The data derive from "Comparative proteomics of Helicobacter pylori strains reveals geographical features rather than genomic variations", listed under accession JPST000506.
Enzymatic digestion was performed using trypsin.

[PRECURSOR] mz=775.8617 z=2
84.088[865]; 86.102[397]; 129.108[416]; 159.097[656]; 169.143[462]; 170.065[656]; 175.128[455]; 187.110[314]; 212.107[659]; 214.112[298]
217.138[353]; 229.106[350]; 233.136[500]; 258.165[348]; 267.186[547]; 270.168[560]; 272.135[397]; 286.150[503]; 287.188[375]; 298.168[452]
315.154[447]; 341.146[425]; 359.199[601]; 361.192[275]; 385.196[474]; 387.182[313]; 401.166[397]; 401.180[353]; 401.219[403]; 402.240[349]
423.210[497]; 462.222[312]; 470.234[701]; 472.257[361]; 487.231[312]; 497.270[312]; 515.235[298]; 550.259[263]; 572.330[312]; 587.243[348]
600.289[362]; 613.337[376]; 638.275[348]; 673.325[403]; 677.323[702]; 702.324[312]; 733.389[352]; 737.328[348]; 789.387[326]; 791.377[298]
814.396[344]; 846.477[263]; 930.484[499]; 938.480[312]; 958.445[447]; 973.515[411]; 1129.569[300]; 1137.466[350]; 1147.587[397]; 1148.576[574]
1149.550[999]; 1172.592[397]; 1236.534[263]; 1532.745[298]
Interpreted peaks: 1137.47 y9 | 1236.53 y10 | 814.40 b7 | 673.33 y5-CH4SO | 958.45 y8-CH4SO
Shortlist:
* KWVDADVWQM[Oxidation]EK (prob. 90%)
PTMs: oxidation on M10
Formula: C70H103N17O21S
Calculated monoisotopic mass: 1549.7235 Da
Precursor error: -9.5 ppm
Bond coverage: 3 of 11
Observed mass: 1549.709 Da
Order taken from the database: K1-W2, D4-V7, W8-K12